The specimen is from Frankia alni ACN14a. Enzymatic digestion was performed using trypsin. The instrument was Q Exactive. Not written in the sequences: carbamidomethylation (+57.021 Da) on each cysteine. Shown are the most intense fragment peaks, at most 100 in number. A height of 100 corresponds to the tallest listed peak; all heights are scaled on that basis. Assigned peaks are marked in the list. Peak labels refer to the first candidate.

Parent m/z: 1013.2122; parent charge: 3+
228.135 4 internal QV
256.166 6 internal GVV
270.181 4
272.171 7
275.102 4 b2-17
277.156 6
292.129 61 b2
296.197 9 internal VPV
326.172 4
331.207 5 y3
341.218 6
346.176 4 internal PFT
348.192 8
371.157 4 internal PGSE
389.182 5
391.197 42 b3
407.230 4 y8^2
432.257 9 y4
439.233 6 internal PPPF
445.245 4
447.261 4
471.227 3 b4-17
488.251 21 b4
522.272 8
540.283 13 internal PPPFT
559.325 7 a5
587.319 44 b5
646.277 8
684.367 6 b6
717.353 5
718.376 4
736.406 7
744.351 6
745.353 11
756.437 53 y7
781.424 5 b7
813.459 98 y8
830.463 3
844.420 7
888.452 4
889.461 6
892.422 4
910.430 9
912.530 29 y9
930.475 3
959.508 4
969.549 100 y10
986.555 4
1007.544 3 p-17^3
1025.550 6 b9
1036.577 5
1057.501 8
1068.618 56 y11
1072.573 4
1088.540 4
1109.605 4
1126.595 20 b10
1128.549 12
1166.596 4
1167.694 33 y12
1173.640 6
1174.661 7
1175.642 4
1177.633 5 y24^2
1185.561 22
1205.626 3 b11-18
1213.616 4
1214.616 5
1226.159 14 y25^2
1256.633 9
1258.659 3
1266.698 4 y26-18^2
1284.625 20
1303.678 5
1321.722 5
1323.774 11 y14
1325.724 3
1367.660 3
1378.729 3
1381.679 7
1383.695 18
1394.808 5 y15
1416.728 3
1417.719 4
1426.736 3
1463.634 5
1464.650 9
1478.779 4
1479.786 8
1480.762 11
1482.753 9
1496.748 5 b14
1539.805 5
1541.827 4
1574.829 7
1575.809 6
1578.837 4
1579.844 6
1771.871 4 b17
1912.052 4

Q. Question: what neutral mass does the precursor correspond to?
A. Take the m/z, subtract 1.00728, multiply what remains by 3, and you get 3036.615 Da.

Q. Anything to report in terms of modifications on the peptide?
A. No modification to report.

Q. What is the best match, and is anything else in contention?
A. YQVPVPPPFTPGSEFAGVVVGVGPQVTGVR [99%]

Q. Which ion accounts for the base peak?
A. For m/z 969.549, the assignment is y10: the last 10 residues (GVGPQVTGVR), charge 1+.

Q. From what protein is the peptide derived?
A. Quinone oxidoreductase (FRAAL1956, Q0RPC7), residues 13 to 42.